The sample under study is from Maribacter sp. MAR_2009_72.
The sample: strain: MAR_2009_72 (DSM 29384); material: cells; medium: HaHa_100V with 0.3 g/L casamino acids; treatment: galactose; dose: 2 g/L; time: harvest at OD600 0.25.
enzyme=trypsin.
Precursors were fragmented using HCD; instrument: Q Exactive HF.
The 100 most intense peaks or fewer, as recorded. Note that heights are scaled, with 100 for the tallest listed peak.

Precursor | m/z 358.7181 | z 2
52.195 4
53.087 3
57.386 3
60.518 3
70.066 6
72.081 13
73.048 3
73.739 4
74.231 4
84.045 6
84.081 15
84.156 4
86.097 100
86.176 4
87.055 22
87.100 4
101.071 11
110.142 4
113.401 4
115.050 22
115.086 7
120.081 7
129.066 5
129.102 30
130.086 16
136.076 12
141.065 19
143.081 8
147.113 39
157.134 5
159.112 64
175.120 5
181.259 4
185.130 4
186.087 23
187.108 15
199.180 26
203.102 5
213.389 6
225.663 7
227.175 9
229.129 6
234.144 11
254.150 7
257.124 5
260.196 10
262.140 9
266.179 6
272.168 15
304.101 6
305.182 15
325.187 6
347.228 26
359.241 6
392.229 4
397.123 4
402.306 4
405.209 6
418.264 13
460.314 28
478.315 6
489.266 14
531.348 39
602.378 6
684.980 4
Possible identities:
  GGAAISIK (99%)
PTMs: none; Elemental formula: C31H57N9O10; Monoisotopic mass: 715.4228 Da; Residues whose order the peaks leave open: none
Ion assignments: 84.081 = Imm-K-NH3, 86.097 = Imm-L/I, 87.055 = a2, 87.100 = Imm-L/I iso1, 101.071 = internal GA-CO, 115.050 = b2, 115.086 = internal AA-CO, 129.066 = internal GA, 129.102 = y1-H2O, 130.086 = y1-NH3, 143.081 = internal AA, 147.113 = y1, 157.134 = internal AI-CO, 185.130 = internal AI, 186.087 = b3, 229.129 = a4, 257.124 = b4, 260.196 = y2, 266.179 = y5^2+, 347.228 = y3, 460.314 = y4, 531.348 = y5